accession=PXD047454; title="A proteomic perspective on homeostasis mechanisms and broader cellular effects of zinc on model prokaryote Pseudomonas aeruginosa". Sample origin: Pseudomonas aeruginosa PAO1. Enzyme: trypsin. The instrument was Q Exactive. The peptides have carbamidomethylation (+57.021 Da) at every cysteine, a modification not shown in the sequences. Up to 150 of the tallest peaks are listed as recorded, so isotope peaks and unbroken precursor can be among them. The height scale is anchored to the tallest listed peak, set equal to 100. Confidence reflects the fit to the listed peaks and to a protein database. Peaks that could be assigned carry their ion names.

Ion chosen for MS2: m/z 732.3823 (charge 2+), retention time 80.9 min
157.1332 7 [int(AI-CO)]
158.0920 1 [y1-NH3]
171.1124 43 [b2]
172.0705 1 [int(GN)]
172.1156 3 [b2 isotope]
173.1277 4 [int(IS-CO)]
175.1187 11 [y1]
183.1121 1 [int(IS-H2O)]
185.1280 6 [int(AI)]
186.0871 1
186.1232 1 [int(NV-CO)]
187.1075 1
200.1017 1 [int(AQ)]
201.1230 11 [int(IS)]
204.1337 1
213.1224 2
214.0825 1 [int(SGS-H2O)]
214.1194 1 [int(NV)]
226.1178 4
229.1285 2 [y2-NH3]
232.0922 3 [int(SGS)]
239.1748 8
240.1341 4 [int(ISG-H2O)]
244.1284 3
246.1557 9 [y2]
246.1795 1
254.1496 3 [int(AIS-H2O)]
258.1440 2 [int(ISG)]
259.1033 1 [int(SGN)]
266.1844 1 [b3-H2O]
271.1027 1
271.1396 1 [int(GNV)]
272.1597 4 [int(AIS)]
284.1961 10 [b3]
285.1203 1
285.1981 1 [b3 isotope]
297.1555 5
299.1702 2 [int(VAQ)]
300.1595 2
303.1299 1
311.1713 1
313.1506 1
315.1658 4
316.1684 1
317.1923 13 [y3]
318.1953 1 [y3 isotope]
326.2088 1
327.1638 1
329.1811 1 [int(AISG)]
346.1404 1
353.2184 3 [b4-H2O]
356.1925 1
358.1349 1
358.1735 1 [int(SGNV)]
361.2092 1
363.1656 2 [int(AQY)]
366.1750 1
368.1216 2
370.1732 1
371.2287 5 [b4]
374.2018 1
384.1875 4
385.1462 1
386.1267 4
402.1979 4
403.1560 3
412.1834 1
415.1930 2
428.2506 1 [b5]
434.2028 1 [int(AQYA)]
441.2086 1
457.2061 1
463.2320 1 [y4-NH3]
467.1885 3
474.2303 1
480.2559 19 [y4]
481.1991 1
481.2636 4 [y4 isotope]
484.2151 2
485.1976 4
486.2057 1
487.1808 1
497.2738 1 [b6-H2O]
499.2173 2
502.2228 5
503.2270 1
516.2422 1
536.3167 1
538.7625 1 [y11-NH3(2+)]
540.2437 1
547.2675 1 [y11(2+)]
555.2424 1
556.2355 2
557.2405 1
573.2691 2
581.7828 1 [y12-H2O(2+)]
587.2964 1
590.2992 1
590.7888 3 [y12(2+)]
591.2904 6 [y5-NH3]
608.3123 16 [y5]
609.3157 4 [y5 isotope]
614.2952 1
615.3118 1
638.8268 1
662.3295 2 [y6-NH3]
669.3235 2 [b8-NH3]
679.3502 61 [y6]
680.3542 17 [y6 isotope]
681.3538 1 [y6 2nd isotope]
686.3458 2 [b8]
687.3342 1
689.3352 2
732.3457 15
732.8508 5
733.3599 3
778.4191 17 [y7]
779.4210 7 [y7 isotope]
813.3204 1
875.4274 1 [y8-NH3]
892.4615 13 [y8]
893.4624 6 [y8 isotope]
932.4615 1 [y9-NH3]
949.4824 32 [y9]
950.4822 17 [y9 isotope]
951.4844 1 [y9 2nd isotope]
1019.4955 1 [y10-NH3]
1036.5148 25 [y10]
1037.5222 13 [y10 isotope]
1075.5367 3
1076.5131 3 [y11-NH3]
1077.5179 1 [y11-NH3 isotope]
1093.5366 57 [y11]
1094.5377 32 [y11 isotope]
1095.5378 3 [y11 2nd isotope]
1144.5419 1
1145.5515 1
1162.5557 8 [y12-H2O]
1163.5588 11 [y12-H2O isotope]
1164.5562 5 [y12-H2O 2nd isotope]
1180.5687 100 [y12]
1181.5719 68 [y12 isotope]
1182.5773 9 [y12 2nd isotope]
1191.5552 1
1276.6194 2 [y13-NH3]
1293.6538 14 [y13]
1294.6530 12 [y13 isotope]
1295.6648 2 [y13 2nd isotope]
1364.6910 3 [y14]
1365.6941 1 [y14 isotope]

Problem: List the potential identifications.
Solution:
  VAISGSGNVAQYAAR (prob. 99%)